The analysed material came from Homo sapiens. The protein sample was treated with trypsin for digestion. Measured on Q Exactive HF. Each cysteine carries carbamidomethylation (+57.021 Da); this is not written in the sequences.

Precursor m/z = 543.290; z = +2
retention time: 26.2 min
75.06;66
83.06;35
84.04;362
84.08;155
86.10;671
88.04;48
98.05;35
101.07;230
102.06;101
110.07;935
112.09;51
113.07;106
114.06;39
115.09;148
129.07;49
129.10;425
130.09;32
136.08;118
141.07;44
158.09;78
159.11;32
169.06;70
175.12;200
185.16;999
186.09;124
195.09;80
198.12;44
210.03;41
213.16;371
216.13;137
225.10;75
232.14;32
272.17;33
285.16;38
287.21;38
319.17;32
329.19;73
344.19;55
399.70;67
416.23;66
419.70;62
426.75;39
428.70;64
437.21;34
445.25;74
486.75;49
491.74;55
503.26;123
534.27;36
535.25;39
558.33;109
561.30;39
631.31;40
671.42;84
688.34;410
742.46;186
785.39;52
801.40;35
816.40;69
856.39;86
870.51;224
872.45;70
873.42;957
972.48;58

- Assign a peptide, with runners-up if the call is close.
  LVGQGQSSGPR
Probability: 99%
Also possible: none in contention

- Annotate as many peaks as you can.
  84.04 (imm. Q-NH3) | 86.10 (imm. L/I) | 101.07 (imm. Q) | 112.09 (imm. R-NH3) | 158.09 (y1-NH3) | 175.12 (y1) | 185.16 (a2) | 186.09 (internal GQ) | 213.16 (b2) | 272.17 (y2) | 285.16 (internal VGQ) | 329.19 (y3) | 399.70 (y8-H2O++) | 416.23 (y4) | 428.70 (y9-NH3++) | 437.21 (y9++) | 486.75 (y10++) | 503.26 (y5) | 631.31 (y6) | 688.34 (y7) | 816.40 (y8) | 856.39 (y9-NH3) | 873.42 (y9) | 972.48 (y10)

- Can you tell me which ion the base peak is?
  m/z 185.16 is due to a2, that is, the first 2 residues (LV), charge 1+, minus CO.

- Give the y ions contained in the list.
  y1, y2, y3, y4, y5, y6, y7, y8, y9 and y10.

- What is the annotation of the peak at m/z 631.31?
  The ion y6 accounts for m/z 631.31: the last 6 residues (QSSGPR), charge 1+.